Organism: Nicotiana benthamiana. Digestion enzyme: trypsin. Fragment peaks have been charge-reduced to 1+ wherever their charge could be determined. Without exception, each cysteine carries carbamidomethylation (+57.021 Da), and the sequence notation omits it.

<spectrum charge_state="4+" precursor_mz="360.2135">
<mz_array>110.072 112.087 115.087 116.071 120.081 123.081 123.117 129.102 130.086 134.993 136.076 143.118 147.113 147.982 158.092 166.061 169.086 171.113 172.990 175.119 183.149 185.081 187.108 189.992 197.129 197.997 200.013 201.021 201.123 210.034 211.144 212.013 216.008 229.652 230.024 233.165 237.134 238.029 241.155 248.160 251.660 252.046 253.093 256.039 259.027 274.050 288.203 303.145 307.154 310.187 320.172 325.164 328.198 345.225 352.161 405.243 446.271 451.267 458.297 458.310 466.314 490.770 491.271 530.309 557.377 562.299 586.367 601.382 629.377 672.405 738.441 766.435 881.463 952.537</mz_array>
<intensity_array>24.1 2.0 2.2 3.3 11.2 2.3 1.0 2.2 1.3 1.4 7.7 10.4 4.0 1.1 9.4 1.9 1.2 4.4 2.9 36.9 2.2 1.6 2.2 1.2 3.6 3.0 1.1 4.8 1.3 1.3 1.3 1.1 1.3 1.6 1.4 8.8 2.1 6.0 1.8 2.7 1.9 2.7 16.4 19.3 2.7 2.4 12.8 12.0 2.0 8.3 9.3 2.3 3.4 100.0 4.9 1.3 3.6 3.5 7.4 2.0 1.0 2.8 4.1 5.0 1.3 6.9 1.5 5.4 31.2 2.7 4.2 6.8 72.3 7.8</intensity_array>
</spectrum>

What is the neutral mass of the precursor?
1436.825 Da. Working: subtract the proton mass 1.00728 from the m/z, then multiply by 4.

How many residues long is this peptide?
12 amino acid residues.

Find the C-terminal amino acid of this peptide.
Arginine, R.

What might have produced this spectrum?
1. YRPLVHDVLGLR (confident, 99%)

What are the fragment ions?
immonium H at 110.072, immonium R-NH3 at 112.087, immonium Y at 136.076, internal LG-CO at 143.118, y1-NH3 at 158.092, internal LG at 171.113, y1 at 175.119, internal PL-CO at 183.149, internal PL at 211.144, internal VH at 237.134, internal HD at 253.093, y2 at 288.203, b2-NH3 at 303.145, b2 at 320.172, y3-NH3 at 328.198, y3 at 345.225, internal VHD at 352.161, y4 at 458.310, internal RPLV at 466.314, b8^2 at 490.770, b4 at 530.309, y5 at 557.377, internal PLVHD at 562.299, a5 at 601.382, b5 at 629.377, y6 at 672.405, a6 at 738.441, b6 at 766.435, b7 at 881.463

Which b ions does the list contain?
b2, b4, b5, b6, b7 and b8.

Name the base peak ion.
The m/z 345.225 peak is y3, meaning the last 3 residues (GLR), charge 1+.

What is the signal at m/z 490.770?
The peak at m/z 490.770 is assigned to b8^2, which represents the first 8 residues (YRPLVHDV), charge 2+.

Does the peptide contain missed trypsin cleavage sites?
Zero.